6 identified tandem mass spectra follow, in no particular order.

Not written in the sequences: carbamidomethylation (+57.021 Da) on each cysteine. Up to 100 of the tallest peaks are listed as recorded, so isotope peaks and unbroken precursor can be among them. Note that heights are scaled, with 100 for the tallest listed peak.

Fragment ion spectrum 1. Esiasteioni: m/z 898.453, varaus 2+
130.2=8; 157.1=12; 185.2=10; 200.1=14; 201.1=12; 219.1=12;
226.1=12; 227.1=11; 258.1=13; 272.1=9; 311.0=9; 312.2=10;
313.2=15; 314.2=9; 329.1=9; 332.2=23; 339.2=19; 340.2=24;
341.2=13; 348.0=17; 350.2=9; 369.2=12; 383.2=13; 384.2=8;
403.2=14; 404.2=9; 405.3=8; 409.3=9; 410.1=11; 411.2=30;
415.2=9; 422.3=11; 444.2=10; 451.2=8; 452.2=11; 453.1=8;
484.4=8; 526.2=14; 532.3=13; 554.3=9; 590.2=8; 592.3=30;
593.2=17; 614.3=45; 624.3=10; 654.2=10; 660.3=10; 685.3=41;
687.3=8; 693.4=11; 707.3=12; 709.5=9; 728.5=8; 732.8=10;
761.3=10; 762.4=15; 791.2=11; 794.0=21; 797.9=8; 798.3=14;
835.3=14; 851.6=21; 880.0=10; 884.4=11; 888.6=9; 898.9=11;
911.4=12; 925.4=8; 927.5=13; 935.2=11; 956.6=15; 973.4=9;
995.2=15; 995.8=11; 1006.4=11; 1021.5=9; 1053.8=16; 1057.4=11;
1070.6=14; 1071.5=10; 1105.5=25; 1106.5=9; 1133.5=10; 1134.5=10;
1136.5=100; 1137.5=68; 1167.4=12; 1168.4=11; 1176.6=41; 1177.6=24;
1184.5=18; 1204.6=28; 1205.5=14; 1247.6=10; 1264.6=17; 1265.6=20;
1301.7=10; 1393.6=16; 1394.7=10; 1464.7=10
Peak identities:
ion	m/z
y11	1264.6
y12	1393.6
b2	185.2
b4	403.2
b5	532.3
y2-NH3	258.1
y10-H2O	1133.5
y10-NH3	1134.5
y11-NH3	1247.6
b7-NH3	685.3
a2	157.1
y3 or b3	332.2
y13++ or b13++	732.8
y13 or b13	1464.7
y12 isotope	1394.7
First choice: SPFAELGYHIYVSGQK (90%)
PTMs: none | Calculated mass: 1794.8941 Da | Source protein: Exodeoxyribonuclease III (Tery_3564, Q10YM6)

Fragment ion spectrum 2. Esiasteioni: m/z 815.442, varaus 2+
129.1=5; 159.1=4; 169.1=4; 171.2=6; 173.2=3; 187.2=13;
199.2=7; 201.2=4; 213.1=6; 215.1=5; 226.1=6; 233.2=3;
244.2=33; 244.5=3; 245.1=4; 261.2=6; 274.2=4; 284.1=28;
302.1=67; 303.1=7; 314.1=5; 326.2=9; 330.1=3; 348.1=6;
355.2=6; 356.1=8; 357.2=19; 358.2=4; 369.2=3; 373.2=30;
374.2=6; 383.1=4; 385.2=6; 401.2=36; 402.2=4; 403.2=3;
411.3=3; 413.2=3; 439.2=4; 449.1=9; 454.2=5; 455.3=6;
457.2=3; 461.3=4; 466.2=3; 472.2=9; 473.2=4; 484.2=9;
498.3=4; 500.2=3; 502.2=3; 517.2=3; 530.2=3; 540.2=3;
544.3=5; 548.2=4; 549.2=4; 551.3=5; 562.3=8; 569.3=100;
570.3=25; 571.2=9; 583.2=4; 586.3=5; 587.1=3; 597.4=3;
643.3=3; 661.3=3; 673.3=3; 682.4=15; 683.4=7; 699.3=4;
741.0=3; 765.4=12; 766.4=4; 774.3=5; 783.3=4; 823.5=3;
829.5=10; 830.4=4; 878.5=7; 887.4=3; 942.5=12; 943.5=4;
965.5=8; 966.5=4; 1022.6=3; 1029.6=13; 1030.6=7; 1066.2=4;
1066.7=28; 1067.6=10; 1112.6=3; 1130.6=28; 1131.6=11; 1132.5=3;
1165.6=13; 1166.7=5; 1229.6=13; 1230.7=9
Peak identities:
ion	m/z
y2	244.2
y3	357.2
y4	472.2
y5	569.3
y6	682.4
y7	829.5
y8	942.5
y9	1029.6
y10	1130.6
y11	1229.6
b2	187.2
b3	302.1
b4	401.2
b5	500.2
y1-H2O	129.1
y2-H2O	226.1
y4-NH3	455.3
y10-H2O	1112.6
b2-H2O	169.1
b3-H2O	284.1
b4-H2O	383.1
b6-H2O	583.2
a2	159.1
a3	274.2
a4	373.2
y3 isotope	358.2
b4 isotope	402.2
y5 isotope	570.3
y6 isotope	683.4
y7 isotope	830.4
y8 isotope	943.5
y9 isotope	1030.6
y10 isotope	1131.6
y11 isotope	1230.7
First choice: VSDVVTSLM[Oxidation]IPDLPK (99%)
PTMs: oxidation on M9 | Calculated mass: 1628.8695 Da | Source protein: OpcA protein (Tery_0685, Q118F2)

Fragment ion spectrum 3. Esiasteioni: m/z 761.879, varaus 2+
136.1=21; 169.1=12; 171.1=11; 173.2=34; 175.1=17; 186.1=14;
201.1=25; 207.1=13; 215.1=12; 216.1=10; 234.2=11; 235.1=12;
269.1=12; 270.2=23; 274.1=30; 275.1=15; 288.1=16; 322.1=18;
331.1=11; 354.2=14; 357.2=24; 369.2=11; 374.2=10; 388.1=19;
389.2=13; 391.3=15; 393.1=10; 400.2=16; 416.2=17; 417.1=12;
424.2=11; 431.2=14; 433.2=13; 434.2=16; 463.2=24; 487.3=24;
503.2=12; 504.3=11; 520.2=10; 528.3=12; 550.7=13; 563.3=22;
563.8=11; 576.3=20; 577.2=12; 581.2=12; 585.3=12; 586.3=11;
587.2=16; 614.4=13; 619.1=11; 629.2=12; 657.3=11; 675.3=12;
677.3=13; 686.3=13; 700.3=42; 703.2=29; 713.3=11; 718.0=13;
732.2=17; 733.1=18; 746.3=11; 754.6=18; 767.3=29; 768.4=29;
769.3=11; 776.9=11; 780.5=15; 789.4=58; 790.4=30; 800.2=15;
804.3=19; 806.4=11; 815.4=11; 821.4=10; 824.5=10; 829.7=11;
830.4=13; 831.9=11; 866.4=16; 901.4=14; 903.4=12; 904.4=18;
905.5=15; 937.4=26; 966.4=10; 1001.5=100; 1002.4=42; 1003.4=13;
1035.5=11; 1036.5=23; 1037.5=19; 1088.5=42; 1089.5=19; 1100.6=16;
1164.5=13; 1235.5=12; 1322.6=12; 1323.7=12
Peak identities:
ion	m/z
y1	175.1
y5	463.2
y6	576.3
y7	675.3
y9	789.4
y10	904.4
y11	1001.5
y12	1088.5
y13	1235.5
y14	1322.6
b2	201.1
b3	288.1
y4-H2O	388.1
y7-H2O	657.3
b3-H2O	270.2
a2	173.2
y9 isotope	790.4
y11 isotope	1002.4
y12 isotope	1089.5
y14 isotope	1323.7
First choice: SLSFSPDGGVLGSGSR (99%)
PTMs: none | Calculated mass: 1521.7423 Da | Source protein: Serine/threonine protein kinase with WD40 repeats (Tery_3681, Q10YD2)

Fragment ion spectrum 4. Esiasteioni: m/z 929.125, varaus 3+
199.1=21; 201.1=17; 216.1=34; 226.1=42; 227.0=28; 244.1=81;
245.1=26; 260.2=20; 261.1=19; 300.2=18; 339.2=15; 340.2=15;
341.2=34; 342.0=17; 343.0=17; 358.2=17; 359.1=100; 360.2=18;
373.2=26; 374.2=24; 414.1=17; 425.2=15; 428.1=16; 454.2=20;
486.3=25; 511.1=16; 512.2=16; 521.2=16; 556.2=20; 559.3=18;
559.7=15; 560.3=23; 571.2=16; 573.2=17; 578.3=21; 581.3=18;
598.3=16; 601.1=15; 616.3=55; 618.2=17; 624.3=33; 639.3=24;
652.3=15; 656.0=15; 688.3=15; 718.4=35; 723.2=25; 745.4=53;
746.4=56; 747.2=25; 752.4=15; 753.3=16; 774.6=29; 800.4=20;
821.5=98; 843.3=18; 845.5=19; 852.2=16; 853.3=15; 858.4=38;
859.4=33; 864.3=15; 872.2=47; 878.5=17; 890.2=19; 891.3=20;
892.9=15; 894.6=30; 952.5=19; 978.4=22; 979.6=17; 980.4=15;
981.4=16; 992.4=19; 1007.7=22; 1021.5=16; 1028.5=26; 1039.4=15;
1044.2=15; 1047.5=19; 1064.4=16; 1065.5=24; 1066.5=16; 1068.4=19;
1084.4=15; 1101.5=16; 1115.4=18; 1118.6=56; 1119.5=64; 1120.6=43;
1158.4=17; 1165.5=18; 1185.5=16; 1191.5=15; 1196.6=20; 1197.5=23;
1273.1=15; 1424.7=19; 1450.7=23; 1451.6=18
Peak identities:
ion	m/z
y2	260.2
y4	559.3
y5	616.3
y6	745.4
y7	858.4
y9	1118.6
b2	244.1
b3	359.1
b2-H2O	226.1
b4-H2O	454.2
a2	216.1
y3 or y6++	373.2
y8 or b17++	1021.5
y18++ or y9-NH3	1101.5
b3 isotope	360.2
First choice: NEDILDEHEKLSEDPYIEGWLLK (98%)
PTMs: none | Calculated mass: 2784.3494 Da | Source protein: Glycine cleavage system H protein (gcvH, Q10UY0)

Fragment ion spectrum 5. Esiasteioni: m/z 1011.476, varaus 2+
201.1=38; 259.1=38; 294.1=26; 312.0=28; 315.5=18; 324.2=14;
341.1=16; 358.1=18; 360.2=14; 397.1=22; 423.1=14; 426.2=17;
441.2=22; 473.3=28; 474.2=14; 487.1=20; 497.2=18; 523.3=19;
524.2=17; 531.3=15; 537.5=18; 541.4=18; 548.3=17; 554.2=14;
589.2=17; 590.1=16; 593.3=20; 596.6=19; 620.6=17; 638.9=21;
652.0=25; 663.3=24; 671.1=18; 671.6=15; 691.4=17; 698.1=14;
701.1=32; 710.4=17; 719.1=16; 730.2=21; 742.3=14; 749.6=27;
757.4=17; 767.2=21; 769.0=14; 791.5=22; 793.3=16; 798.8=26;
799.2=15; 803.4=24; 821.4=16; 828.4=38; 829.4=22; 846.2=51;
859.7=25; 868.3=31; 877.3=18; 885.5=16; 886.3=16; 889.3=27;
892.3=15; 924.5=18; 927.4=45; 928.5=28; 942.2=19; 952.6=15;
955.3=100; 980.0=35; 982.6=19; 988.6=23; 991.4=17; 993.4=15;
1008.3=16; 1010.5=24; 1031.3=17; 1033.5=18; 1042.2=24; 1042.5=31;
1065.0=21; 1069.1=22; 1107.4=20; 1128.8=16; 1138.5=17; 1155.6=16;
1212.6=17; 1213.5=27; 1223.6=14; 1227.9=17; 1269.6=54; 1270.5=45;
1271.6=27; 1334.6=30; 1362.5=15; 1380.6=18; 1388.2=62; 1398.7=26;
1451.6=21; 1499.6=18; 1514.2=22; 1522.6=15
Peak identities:
ion	m/z
y7	821.4
y8	892.3
y9	991.4
y12++	638.9
b2	259.1
b3	358.1
b8	803.4
b10	1031.3
b4-H2O	441.2
First choice: EEVTTEGGLDVAGNLSQM[Oxidation]R (90%)
PTMs: oxidation on M18 | Calculated mass: 2020.9371 Da | Source protein: Pyridoxine 5'-phosphate synthase (pdxJ, Q10X41)

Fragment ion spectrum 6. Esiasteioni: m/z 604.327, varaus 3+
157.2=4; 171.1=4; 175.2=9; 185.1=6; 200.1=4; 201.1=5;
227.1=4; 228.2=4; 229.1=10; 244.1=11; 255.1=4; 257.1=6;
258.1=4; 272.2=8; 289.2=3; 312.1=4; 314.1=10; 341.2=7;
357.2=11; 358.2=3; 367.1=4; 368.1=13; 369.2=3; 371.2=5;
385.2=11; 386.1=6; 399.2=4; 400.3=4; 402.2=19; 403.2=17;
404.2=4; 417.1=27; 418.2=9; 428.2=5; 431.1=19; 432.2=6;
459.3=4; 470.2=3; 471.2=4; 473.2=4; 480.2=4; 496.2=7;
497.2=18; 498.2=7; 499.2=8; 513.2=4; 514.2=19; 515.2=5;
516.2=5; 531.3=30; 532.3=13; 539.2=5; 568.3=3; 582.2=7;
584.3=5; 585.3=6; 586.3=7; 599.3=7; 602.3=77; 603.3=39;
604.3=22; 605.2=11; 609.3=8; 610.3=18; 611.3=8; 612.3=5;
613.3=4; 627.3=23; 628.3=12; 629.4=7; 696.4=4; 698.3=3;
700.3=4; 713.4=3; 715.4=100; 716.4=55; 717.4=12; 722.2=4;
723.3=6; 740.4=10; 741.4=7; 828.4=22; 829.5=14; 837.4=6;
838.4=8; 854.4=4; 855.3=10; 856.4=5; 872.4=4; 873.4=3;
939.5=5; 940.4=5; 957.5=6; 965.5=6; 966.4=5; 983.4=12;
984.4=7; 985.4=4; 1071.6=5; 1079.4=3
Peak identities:
ion	m/z
y1	175.2
y2	289.2
y3	402.2
y4	531.3
y5	602.3
y6	715.4
y7	828.4
y9	1071.6
b3	257.1
b4	385.2
b5	514.2
b6	627.3
b6++	314.1
b7	740.4
b8	855.3
b9	983.4
y4-H2O	513.2
y6-NH3	698.3
b4-H2O	367.1
b4-NH3	368.1
b5-H2O	496.2
b5-NH3	497.2
b6-H2O	609.3
b6-NH3	610.3
b7-NH3	723.3
b8-H2O	837.4
b8-NH3	838.4
b9-H2O	965.5
a3	229.1
a4	357.2
b4-NH3 isotope	369.2
b5-NH3 isotope	498.2
b5 isotope	515.2
y4 isotope	532.3
y5 isotope	603.3
b6-NH3 isotope	611.3
b6 isotope	628.3
y6 isotope	716.4
y7 isotope	829.5
b8 isotope	856.4
b9 isotope	984.4
First choice: QGAQEILDQILAEINR (99%)
PTMs: none | Calculated mass: 1809.9585 Da | Source protein: Porphobilinogen deaminase (hemC, Q10VY0)

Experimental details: The sample was taken from Trichodesmium erythraeum IMS101. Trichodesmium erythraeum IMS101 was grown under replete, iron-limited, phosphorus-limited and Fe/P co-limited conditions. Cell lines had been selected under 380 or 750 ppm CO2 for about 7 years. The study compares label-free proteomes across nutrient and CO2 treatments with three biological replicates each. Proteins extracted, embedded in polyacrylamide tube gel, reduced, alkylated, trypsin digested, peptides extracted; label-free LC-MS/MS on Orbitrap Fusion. Experimental condition: strain: IMS101. Digestion of the proteins employed trypsin. Spectrometer: Orbitrap Fusion. Expect fragment mass errors of up to 0.5 m/z.